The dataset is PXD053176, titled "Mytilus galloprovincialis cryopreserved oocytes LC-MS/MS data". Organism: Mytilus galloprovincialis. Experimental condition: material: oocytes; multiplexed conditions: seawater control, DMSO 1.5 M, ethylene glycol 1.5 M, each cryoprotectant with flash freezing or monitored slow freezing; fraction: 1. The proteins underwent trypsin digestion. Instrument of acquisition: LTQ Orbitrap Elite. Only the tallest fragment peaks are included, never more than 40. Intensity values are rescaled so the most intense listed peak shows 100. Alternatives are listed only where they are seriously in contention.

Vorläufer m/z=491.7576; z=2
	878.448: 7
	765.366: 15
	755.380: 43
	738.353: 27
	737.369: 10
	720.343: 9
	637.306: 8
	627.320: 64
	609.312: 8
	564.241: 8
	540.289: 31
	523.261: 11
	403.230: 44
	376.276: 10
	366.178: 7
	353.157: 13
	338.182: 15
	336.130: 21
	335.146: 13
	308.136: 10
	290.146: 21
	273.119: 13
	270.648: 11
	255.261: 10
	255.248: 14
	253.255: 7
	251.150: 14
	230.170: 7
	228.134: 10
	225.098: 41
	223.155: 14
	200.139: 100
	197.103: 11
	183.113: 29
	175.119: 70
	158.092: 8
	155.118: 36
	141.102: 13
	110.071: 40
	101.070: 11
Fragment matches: 200.139 a2; 175.119 y1; 627.320 y5; 403.230 y3; 755.380 y6; 225.098 internal SH; 110.071 imm H; 540.289 y4; 738.353 y6-NH3; 290.146 y2; 338.182 b3-H2O; 251.150 internal HL; 223.155 internal HL-CO; 273.119 y2-NH3; 353.157 internal QSH; 335.146 internal QSH-H2O; 101.070 imm Q; 523.261 y4-NH3; 270.648 y4++; 197.103 internal SH-CO; 228.134 b2; 737.369 y6-H2O; 609.312 y5-H2O; 158.092 y1-NH3; 366.178 internal HLD
Best hit: NLQSHLDR, 99%
Modifications: none; Theoretical neutral mass: 981.4992 Da; Precursor mass error: +1.5 ppm; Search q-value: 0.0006; Protein match: Vitellogenin (MGAL_10B083961, A0A8B6F3S5); Residues: 1450-1457; Taxon: Mytilus galloprovincialis; Precursor neutral mass: 981.501 Da; Residues whose order the peaks leave open: N1-L2